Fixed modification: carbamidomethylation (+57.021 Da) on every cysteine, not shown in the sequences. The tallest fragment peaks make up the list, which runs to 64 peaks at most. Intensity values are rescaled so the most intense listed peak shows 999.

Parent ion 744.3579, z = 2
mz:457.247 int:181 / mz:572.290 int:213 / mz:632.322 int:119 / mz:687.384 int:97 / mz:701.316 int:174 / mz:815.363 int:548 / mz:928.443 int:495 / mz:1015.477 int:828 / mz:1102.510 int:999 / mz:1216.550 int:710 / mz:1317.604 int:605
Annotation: 457.247 y3 +YFK | 701.316 y5 +ED | 815.363 y6 +N | 928.443 y7 +L | 1015.477 y8 +S | 1102.510 y9 +S | 1216.550 y10 +N | 1317.604 y11 +T
Matches: {"GITNSSLNEDYFK": "confident, 99%"}
Mods: none
Molecular formula: C65H98N16O24
Theoretical neutral mass: 1486.6940 Da
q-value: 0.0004
Observed mass: 1486.701 Da
Order taken from the database: G1-I2, E9-D10, Y11-K13

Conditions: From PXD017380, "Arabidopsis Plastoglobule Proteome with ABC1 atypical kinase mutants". Taxon: Arabidopsis thaliana. Recorded for this sample: strain: Col-0; time: 2.5 weeks growth; medium: soil, 16 hour photoperiod. Proteins were digested with trypsin. Analysis was carried out on Q Exactive.